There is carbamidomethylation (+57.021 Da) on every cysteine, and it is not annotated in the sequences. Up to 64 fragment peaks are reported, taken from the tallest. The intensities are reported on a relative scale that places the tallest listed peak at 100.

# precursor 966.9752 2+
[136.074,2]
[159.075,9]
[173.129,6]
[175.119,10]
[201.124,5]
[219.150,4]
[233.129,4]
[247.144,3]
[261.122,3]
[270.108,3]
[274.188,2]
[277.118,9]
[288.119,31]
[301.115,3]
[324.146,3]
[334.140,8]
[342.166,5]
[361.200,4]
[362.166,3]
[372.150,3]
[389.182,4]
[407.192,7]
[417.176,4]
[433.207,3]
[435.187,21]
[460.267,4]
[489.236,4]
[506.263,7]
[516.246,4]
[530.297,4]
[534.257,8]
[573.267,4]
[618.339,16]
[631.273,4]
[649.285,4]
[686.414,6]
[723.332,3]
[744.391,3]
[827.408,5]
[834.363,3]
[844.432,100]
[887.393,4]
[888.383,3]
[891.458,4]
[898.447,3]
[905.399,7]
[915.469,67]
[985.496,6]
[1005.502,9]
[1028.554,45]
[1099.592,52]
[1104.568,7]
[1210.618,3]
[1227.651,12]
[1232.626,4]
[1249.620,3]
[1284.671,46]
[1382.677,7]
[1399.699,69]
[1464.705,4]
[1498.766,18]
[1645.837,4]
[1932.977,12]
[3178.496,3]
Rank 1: TGEFVDGQALAPEGTWVR, probability 0.99
Elemental formula: C86H129N23O28; Theoretical neutral mass: 1931.9377 Da; Precursor mass error: -1.0 ppm; Intensity explained: 85%; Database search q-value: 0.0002; Protein: YCII-related domain protein (SRIMR7_36490, A0ABY3ZBH7); Taxon: Streptomyces rimosus; Measured neutral mass: 1931.936 Da; Stretches of unproven order: T1-G2, P12-E13, G14-T15
Peak annotations: b2 at 159.075, y1 at 175.119, int FV-CO at 219.150, int FV at 247.144, b3-H2O at 270.108, y2 at 274.188, int EF at 277.118, b3 at 288.119, int DGQ at 301.115, int GEF at 334.140, int DGQA at 372.150, a4 at 407.192, b4-H2O at 417.176, int GEFV at 433.207, b4 at 435.187, y3 at 460.267, y9-NH3++ at 506.263, b5-H2O at 516.246, b5 at 534.257, y5 at 618.339, b6-H2O at 631.273, b6 at 649.285, y7-NH3 at 827.408, b8 at 834.363, y7 at 844.432, b9-H2O at 887.393, b9-NH3 at 888.383, y8-NH3 at 898.447, b9 at 905.399, y8 at 915.469, y9 at 1028.554, y10 at 1099.592, y11-NH3 at 1210.618, y11 at 1227.651, y12 at 1284.671, y13-NH3 at 1382.677, y13 at 1399.699, y14 at 1498.766, y15 at 1645.837

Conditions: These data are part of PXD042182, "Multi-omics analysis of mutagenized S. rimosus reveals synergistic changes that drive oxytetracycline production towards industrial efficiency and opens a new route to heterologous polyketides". Organism: Streptomyces rimosus subsp. rimosus. Recorded for this sample: material: cells. Cleaved with trypsin. Mass spectrometer used: Q Exactive HF. Multiply charged fragments may be listed at their singly charged m/z, since the data were charge-deconvoluted.